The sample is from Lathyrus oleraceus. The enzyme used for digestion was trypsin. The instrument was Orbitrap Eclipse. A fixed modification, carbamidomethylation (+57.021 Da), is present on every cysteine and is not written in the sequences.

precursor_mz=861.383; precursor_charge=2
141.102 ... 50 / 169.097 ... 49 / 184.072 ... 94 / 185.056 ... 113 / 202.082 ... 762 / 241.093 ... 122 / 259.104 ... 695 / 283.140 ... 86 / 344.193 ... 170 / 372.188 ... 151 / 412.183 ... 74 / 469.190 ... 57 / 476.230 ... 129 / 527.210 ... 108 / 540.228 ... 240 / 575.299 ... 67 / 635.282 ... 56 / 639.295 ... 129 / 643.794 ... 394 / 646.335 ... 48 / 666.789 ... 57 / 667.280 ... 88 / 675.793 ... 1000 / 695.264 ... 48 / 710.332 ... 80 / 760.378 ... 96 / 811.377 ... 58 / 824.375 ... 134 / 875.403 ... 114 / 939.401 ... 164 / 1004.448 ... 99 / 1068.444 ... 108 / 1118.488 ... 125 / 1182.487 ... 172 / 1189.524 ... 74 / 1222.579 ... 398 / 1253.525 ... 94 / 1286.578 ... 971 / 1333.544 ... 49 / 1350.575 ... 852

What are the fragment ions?
y3 +M(+15.99)M(+15.99)R	469.190
y4 +A	540.228
y5 +V	639.295
y6 +A	710.332
y7 +N	824.375
y8 +D	939.401
y9 +E	1068.444
y10 +N	1182.487
y11 +A	1253.525
y12 +P	1350.575
y12^2	675.793
b2 +NS	202.082
b3 +G	259.104
b4 +L	372.188
y4-64	476.230
y5-64	575.299
y6-64	646.335
y7-64	760.378
y8-64	875.403
y9-64	1004.448
y10-64	1118.488
y11-64	1189.524
y12-64	1286.578
y12-17	1333.544
y12-64^2	643.794
y12-18^2	666.789
y12-17^2	667.280
b2-18	184.072
b2-17	185.056
b3-18	241.093
a4	344.193
int PA-28	141.102
int PA	169.097
int PAN	283.140
int PANE	412.183
int PANED	527.210

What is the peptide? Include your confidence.
1) NSGLPANEDNAVAM(+15.99)M(+15.99)R (very high)

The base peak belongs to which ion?
The peak at m/z 675.793 is y12^2: the last 12 residues (PANEDNAVAMMR), charge 2+.

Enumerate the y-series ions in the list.
y3, y4, y5, y6, y7, y8, y9, y10, y11 and y12.

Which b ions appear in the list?
b2, b3 and b4.